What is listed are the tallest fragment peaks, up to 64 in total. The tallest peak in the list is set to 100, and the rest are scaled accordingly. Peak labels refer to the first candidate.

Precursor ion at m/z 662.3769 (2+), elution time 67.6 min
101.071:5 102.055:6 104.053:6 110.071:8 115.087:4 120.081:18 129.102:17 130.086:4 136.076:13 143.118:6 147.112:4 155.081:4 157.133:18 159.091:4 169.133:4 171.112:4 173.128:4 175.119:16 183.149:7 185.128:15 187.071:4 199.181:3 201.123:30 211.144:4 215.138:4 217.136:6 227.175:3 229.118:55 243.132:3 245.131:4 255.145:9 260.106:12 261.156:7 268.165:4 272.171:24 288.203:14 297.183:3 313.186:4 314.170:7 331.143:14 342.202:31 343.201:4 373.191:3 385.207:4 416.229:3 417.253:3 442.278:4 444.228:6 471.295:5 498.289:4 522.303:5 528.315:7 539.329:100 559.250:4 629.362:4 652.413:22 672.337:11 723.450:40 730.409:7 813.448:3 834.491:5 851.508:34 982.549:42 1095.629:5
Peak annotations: 175.119 is y1 +R | 272.171 is y2 +P | 442.278 is y4 +GI | 539.329 is y5 +P | 652.413 is y6 +I | 723.450 is y7 +A | 851.508 is y8 +Q | 982.549 is y9 +M | 1095.629 is y10 +I | 229.118 is b2 +DL | 342.202 is b3 +I | 672.337 is b6 +MQA | 255.145 is y2-17 | 522.303 is y5-17 | 201.123 is a2 | 143.118 is GI-28 internal | 155.081 is PG internal | 157.133 is AI-28 internal | 171.112 is GI internal | 183.149 is IP-28 internal | 185.128 is AI internal | 199.181 is LI-28 internal | 211.144 is IP internal | 217.136 is IM-28 internal | 227.175 is LI internal | 245.131 is IM internal | 260.106 is MQ internal | 268.165 is IPG internal | 313.186 is QAI internal | 331.143 is MQA internal | 373.191 is IMQ internal | 444.228 is IMQA internal | 101.071 is Q immonium | 104.053 is M immonium
Top candidate: DLIMQAIPGIPR
How sure: high, 99%
Other candidates: none
Molecular formula: C59H102N16O16S
Monoisotopic mass: 1322.7380 Da
Error: +0.9 ppm
Bond coverage: 9 of 11
Measured neutral mass: 1322.739 Da

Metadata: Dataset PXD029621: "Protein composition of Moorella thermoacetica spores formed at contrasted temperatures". Material from Moorella thermoacetica ATCC 39073 was analysed. Spores lysed by bead beating, proteins given a short SDS-PAGE migration and in-gel trypsin digestion; nanoLC C18 75-min gradient on a Q Exactive Plus, data-dependent HCD, label-free spectral counting. Recorded for this sample: strain: ATCC 39073; material: spores; treatment: sporulation at 55 °C; medium: meat liver agar; extract: total spore protein extract. Proteolytic enzyme: trypsin. Acquisition details: instrument Exactive Plus, fragmentation HCD.